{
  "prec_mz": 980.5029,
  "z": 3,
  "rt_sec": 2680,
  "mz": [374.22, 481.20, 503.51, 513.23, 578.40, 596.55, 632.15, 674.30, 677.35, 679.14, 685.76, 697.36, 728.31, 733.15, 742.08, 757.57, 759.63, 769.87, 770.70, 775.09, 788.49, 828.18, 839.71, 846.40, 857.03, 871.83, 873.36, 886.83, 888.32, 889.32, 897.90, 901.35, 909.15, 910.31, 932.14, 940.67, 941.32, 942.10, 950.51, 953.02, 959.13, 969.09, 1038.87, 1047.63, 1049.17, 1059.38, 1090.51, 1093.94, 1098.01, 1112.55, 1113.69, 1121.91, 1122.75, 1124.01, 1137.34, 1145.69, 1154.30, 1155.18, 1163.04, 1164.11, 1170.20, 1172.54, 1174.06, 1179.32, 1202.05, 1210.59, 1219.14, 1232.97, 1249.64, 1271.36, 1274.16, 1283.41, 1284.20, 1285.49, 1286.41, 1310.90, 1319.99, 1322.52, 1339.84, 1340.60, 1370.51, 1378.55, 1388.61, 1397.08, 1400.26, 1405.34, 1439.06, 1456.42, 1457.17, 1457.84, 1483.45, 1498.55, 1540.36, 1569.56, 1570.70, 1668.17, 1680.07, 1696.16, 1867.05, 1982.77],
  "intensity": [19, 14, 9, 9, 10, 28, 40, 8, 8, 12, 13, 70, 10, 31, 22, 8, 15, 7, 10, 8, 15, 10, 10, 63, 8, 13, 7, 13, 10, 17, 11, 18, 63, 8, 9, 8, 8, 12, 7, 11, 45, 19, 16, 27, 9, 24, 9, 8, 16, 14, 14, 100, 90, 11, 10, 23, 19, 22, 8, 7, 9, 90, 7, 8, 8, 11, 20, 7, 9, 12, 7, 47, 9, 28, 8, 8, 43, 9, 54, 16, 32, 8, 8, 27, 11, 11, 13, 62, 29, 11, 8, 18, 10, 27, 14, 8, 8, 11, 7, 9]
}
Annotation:
- y19^2+, 1121.91
- y20^2+, 1172.54
- b7, 697.36
- y7, 846.40
- b17^2+, 909.15
- y12, 1456.42
- b24^2+, 1339.84
- b23^2+, 1283.41
- y8, 959.13
- y23^2+, 1319.99
- y5, 632.15
- b13, 1370.51
- b14-18^2+, 733.15
- y10, 1285.49
- b25^2+, 1397.08
- y13, 1569.56
- b19^2+, 1047.63
- b22^2+, 1219.14
- y3, 374.22
- b21^2+, 1154.30
- b20^2+, 1098.01
- y13 13C, 1570.70
- b13^2+, 685.76
- b7-18, 679.14
- b12 or y22^2+, 1271.36
- b15^2+, 770.70
- y6-17, 728.31
- b16^2+ or y7-18, 828.18
- y8-18, 941.32
- b14, 1483.45
- y10 13C, 1286.41
Putative peptide: DGKPVVTPSQDM(ox)VLGNYYLTLEEINK
Confidence in the match: 0.99
Close rivals: none close
Monoisotopic mass: 2938.4634 Da
Bond coverage: 16 of 25
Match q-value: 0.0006
Protein match: DNA-directed RNA polymerase subunit beta' (rpoC, A0A2T5IJC0)
Location: 484-509
Order taken from the database: D1-K3, P4-V6, P8-V13

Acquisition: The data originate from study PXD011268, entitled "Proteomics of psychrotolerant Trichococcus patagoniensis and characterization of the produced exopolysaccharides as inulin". Sample source (organism): Trichococcus patagoniensis. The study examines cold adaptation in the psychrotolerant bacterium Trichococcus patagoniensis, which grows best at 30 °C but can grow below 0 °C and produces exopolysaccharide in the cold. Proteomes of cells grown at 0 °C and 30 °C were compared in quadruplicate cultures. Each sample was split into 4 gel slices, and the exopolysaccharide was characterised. Cells lysed by French press; 40 µg protein run briefly on SDS gel, Coomassie stained, reduced and carbamidomethylated, cut into 4 slices, in-gel trypsin digestion; nanoLC–LTQ-Orbitrap XL MS/MS. Experimental condition: strain: DSM 18806T; material: cells; treatment: growth at 30 °C; extract: French press lysate, in-gel tryptic digest; fraction: gel slice d. Digested with trypsin. Spectra were acquired by CID fragmentation. The fragment scans are low resolution (about ±0.5 m/z).